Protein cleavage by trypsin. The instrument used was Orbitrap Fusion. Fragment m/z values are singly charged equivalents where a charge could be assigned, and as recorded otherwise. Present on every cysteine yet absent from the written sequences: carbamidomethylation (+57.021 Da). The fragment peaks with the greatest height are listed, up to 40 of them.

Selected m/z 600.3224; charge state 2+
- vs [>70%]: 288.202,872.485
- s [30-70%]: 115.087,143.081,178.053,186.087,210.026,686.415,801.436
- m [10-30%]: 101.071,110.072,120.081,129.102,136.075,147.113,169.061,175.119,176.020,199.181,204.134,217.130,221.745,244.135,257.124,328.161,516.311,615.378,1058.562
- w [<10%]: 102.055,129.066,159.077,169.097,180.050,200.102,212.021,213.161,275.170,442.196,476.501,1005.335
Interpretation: AAGQADAVIDLR
Match probability: 99%
Modified residues: none
Elemental formula: C50H86N16O18
Precursor error: -0.3 ppm
Backbone bonds with an ion: 9 of 11
Neutral mass: 1198.630 Da
Order not shown by the fragments: I9-D10
Explained peaks:
  101.071 imm(Q)
  115.087 a2
  129.066 int AG
  143.081 b2
  175.119 y1
  186.087 int GQ
  200.102 b3
  213.161 int VI
  257.124 int AGQ
  288.202 y2
  328.161 b4
  516.311 y4
  615.378 y5
  686.415 y6
  801.436 y7
  872.485 y8